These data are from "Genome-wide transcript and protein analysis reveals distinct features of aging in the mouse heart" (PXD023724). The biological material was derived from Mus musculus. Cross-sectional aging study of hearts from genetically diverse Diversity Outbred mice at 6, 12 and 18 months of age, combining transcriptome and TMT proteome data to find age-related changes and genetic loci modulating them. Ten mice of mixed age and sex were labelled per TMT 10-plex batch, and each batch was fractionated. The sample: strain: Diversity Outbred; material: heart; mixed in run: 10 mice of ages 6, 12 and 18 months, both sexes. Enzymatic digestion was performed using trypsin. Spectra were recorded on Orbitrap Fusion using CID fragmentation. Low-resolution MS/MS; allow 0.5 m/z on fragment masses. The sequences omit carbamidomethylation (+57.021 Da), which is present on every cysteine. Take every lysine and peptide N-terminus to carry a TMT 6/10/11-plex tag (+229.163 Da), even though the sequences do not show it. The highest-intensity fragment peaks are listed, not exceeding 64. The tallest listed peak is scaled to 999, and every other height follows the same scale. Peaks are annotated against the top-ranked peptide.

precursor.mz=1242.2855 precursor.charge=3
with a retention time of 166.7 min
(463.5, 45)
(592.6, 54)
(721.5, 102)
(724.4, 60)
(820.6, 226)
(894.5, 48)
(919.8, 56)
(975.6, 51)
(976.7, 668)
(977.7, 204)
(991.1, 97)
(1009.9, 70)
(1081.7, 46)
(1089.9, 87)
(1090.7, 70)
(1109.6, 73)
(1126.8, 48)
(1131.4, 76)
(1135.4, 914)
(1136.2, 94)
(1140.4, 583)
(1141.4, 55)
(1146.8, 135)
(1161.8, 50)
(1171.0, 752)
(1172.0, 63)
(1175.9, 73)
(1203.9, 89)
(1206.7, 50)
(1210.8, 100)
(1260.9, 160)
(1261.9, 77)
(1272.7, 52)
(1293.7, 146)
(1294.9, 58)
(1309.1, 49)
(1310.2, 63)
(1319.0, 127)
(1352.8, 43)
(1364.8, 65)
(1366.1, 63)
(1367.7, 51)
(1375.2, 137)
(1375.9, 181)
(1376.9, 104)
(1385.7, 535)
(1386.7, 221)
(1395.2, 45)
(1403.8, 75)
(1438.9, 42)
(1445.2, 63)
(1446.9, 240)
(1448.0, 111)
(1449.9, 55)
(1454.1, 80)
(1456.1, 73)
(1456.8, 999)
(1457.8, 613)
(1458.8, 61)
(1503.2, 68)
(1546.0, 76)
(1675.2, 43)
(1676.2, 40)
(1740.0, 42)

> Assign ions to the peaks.
m/z 463.5: y2 +SK
m/z 592.6: y3 +E
m/z 721.5: y4 +E
m/z 820.6: y5 +V
m/z 919.8: y6 +V
m/z 976.7: y7 +G
m/z 1089.9: y8 +I
m/z 1146.8: y9 +G
m/z 1203.9: y10 +G
m/z 1260.9: y11 +G
m/z 1375.9: y12 +D
m/z 1446.9: y13 +A
m/z 1546.0: y14 +V
m/z 1135.4: y20++
m/z 1171.0: y21++ +A
m/z 1309.1: y23++ +YL
m/z 1109.6: b8
m/z 1272.7: b9 +Y
m/z 1385.7: b10 +L
m/z 1456.8: b11 +A
m/z 1740.0: b13 +PW
m/z 991.1: b15++ +QL
m/z 1140.4: b18++ +AQV
m/z 1175.9: b19++ +A
m/z 1319.0: b23++
m/z 1375.2: b24++ +I
m/z 1403.8: b25++ +G
m/z 1161.8: y21-H2O++
m/z 1367.7: b10-H2O
m/z 977.7: y7 isotope
m/z 1376.9: y12 isotope
m/z 1386.7: b10 isotope
m/z 1448.0: y13 isotope
m/z 1457.8: b11 isotope

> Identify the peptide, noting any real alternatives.
M(+15.99)NEDTGTDYLAPWQLAQVADGGGIGVVEESK
Confidence: 99%
Close rivals: none close